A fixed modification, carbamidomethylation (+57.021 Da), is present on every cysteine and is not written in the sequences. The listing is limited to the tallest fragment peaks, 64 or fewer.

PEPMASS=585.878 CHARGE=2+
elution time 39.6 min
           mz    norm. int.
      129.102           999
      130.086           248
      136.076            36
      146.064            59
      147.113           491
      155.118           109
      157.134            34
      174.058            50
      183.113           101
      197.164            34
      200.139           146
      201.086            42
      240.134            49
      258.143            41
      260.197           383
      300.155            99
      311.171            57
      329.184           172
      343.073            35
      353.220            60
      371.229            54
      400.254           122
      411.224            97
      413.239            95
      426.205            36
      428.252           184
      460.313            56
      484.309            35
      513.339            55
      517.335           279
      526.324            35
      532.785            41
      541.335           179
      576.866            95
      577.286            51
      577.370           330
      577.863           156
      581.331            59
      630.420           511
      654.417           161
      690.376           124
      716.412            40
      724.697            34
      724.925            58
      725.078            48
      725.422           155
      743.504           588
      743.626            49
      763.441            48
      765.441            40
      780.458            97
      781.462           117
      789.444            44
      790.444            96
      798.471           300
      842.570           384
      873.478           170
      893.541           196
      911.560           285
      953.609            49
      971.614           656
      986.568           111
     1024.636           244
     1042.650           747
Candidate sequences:
1. KAEVILGSIIK, 0.99
Modified residues: none
Monoisotopic mass: 1169.7384 Da
Bonds covered: 10 of 10
From protein: Voltage-gated potassium channel subunit beta-1 (KCNAB1, Q14722)
Order not fixed by the main ion series: none
Matched peaks: y1-H2O (129.102), y1-NH3 (130.086), y1 (147.113), b2-NH3 (183.113), b2 (200.139), internal AE (201.086), internal LGS-H2O (240.134), internal LGS (258.143), y2 (260.197), internal AEV (300.155), b3-H2O (311.171), b3 (329.184), internal ILGS (371.229), a4 (400.254), b4-NH3 (411.224), internal AEVI (413.239), b4 (428.252), y4 (460.313), a5 (513.339), y5 (517.335), b5 (541.335), prec-H2O^2 (576.866), y6 (630.420), b6 (654.417), y7 (743.504), b8-H2O (780.458), b8 (798.471), y8 (842.570), b9-H2O (893.541), b9 (911.560), y9-H2O (953.609), y9 (971.614), b10 (1024.636), y10 (1042.650)

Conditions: Sample: Homo sapiens. Fragmentation by HCD.